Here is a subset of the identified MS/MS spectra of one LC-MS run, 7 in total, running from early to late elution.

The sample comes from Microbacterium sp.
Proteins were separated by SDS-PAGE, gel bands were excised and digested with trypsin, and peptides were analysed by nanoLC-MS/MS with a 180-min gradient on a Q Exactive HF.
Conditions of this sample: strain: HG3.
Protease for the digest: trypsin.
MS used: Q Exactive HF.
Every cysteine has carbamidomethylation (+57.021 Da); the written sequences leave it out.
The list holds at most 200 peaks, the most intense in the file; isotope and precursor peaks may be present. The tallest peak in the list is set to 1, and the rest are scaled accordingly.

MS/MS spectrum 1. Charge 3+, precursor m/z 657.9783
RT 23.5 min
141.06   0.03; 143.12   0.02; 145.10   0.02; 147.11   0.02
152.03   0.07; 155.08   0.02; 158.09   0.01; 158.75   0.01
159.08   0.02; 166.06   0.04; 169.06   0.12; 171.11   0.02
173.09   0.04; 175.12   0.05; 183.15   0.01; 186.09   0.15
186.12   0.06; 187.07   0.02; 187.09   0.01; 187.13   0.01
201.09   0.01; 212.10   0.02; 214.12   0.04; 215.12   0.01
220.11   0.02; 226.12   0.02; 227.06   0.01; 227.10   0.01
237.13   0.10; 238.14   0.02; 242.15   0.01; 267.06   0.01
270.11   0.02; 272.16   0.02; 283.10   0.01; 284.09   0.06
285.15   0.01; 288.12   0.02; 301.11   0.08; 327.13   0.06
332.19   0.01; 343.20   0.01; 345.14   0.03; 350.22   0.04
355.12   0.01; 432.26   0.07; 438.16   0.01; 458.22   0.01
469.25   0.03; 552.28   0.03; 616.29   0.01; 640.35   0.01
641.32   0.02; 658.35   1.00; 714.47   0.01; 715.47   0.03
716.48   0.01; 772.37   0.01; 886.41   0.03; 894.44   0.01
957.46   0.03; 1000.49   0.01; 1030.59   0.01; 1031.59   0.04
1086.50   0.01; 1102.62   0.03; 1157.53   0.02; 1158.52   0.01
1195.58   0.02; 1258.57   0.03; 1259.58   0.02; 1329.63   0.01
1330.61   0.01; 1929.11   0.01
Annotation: 147.11: y1, 158.09: a2, 169.06: b2-NH3, 186.09: b2, 187.09: b2 isotope, 242.15: internal GIA, 270.11: internal DAT-H2O, 272.16: internal TGI, 283.10: b3-H2O, 284.09: b3-NH3, 288.12: internal DAT, 301.11: b3, 332.19: y3, 343.20: internal ATGI, 345.14: internal DATG, 355.12: b4-NH3, 469.25: y4, 616.29: y5, 772.37: y7, 886.41: b10, 957.46: y9, 1086.50: b12, 1157.53: y11, 1258.57: y12, 1259.58: y12 isotope, 1329.63: y13
Proposed peptide: GQDATGIATAEANGVM[+15.9949]HNAK
Chance of being right: 0.99
Precursor error: +0.7 ppm

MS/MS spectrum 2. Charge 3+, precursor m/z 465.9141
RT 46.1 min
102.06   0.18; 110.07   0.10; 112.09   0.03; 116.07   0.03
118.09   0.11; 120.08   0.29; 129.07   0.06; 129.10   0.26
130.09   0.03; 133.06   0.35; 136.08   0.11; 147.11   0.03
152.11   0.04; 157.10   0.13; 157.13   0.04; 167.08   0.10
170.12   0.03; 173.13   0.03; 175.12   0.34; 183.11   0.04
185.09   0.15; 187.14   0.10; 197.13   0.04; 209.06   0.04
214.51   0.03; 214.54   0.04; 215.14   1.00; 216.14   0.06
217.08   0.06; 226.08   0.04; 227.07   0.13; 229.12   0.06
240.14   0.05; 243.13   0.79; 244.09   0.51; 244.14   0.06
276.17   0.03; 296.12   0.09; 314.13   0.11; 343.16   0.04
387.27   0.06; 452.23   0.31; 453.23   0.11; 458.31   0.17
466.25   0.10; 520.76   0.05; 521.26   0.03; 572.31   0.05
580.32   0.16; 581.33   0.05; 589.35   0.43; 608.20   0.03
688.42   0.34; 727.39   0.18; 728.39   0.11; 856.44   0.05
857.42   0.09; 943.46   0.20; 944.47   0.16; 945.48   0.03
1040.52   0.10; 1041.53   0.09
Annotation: 102.06: Imm-E, 112.09: Imm-R-NH3, 120.08: Imm-F, 136.08: Imm-Y, 157.10: internal PS-CO, 167.08: internal PS-H2O, 175.12: y1, 185.09: internal PS, 215.14: a2, 216.14: a2 isotope, 217.08: internal SE, 243.13: b2, 244.14: b2 isotope, 276.17: internal FK, 296.12: internal PSE-H2O, 314.13: internal PSE, 452.23: y4, 453.23: y4 isotope, 520.76: y9 2+, 521.26: y9 2+ isotope, 580.32: y5, 581.33: y5 isotope, 727.39: y6, 728.39: y6 isotope, 856.44: y7, 943.46: y8, 944.47: y8 isotope, 1040.52: y9, 1041.53: y9 isotope
Proposed peptide: LEIPSEFKGGYR
Chance of being right: 0.99
Precursor error: +0.8 ppm

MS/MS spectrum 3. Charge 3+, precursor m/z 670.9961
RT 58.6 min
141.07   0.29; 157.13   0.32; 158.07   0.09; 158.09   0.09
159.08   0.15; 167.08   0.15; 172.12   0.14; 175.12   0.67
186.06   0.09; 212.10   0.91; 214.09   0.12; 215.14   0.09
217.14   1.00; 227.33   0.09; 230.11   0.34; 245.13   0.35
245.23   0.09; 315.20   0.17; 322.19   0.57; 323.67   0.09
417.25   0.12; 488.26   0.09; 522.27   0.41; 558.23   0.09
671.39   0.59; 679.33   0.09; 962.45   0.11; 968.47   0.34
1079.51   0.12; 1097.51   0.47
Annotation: 141.07: b2-H2O, 158.09: y1-NH3, 159.08: b2, 175.12: y1, 212.10: b3-H2O, 230.11: b3, 322.19: y2, 522.27: y4, 679.33: b13-NH3 2+, 962.45: y8
Proposed peptide: ASAIFM[+15.9949]QAGRPDLDAEFR
Chance of being right: 0.90
Precursor error: +1.8 ppm

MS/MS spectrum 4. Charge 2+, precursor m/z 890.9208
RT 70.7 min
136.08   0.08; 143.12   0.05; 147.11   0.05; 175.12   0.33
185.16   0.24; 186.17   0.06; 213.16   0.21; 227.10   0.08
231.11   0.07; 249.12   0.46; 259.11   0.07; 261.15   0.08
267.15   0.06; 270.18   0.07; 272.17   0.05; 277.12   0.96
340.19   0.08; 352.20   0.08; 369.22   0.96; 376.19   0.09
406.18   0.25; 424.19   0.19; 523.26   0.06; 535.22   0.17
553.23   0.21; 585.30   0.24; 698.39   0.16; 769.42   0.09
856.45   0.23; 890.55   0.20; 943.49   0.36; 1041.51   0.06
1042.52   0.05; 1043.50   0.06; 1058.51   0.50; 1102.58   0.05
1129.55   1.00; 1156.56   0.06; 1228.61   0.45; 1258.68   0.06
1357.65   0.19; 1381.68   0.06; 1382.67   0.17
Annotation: 175.12: y1, 227.10: internal EP, 249.12: a2, 259.11: b2-H2O, 272.17: y2, 277.12: b2, 352.20: y3-NH3, 369.22: y3, 376.19: internal FEV, 406.18: b3-H2O, 424.19: b3, 535.22: b4-H2O, 553.23: b4, 585.30: y5, 698.39: y6, 769.42: y7, 856.45: y8, 943.49: y9, 1058.51: y10, 1129.55: y11, 1228.61: y12, 1357.65: y13
Proposed peptide: EFFEVADSSAISEPPR
Chance of being right: 0.99
Precursor error: -2.5 ppm

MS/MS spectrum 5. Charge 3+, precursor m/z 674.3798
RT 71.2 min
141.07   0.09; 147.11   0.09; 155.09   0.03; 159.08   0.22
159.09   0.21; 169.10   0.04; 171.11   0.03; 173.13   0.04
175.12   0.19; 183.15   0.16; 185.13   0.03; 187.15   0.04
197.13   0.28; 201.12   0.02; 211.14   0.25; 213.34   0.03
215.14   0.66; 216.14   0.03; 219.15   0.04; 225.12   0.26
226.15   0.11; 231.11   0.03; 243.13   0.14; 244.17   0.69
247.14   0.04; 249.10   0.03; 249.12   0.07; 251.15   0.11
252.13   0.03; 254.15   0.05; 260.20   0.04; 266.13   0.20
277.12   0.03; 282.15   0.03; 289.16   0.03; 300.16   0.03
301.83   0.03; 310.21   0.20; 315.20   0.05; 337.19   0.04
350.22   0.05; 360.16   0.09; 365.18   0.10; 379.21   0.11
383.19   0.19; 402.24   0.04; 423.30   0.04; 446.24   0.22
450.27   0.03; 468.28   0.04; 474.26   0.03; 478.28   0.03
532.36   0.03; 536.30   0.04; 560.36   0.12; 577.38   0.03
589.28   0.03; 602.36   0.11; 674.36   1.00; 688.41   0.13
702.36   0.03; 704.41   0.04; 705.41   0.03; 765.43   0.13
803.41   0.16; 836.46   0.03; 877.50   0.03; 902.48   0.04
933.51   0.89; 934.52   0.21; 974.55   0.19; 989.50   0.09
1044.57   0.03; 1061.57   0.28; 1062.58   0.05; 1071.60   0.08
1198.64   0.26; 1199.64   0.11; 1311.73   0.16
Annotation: 141.07: internal GT-H2O, 159.08: internal GT, 169.10: internal PA, 171.11: internal LG, 173.13: internal SI-CO, 175.12: y1, 183.15: internal PL-CO, 201.12: internal SI, 211.14: internal PL, 215.14: a2, 216.14: a2 isotope, 225.12: b2-H2O, 243.13: b2, 251.15: internal IH, 266.13: internal HQ, 282.15: b3-H2O, 289.16: y2, 300.16: b3, 310.21: internal PLV, 350.22: internal VIH, 379.21: internal IHQ, 383.19: b4-H2O, 402.24: y3, 423.30: internal PLVI, 478.28: internal VIHQ, 560.36: internal PLVIH, 602.36: y5, 688.41: internal PLVIHQ, 765.43: y6, 836.46: y7, 933.51: y8, 934.52: y8 isotope, 1061.57: y9, 1198.64: y10, 1199.64: y10 isotope, 1311.73: y11
Proposed peptide: ELGTPLVIHQPAYSILNR
Chance of being right: 0.99
Precursor error: +3.5 ppm

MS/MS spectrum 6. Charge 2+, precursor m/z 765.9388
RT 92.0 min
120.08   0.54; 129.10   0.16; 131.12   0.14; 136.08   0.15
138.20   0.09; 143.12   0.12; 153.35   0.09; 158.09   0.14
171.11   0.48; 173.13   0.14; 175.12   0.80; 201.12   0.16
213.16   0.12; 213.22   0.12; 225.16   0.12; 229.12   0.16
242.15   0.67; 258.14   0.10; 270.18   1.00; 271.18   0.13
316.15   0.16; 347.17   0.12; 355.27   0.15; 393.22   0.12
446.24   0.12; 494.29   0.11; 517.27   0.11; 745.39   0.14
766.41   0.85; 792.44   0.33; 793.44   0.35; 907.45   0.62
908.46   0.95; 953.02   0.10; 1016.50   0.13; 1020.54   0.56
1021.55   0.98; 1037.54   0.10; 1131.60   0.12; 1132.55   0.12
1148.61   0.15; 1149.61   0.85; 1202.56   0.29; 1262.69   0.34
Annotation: 120.08: Imm-F, 143.12: a2, 158.09: y1-NH3, 171.11: b2, 175.12: y1, 201.12: internal ID-CO, 213.16: internal VL, 229.12: internal ID, 242.15: internal LQ, 270.18: b3, 271.18: b3 isotope, 316.15: internal IDS, 393.22: y3, 494.29: b5-NH3, 792.44: y7, 1020.54: y9, 1148.61: y10
Proposed peptide: LGVLQIDSVNVFAR
Chance of being right: 0.99
Precursor error: +4.2 ppm

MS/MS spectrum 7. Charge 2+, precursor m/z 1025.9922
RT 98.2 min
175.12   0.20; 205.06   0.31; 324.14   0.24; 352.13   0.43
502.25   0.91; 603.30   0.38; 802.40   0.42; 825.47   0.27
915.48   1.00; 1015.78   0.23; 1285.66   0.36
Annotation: 205.06: b2, 324.14: a3, 352.13: b3, 502.25: y4, 603.30: y5, 802.40: y7, 915.48: y8, 1285.66: y11
Proposed peptide: M[+15.9949]GFAEDVEQILAQTPEEK
Chance of being right: 0.90
Precursor error: +6.5 ppm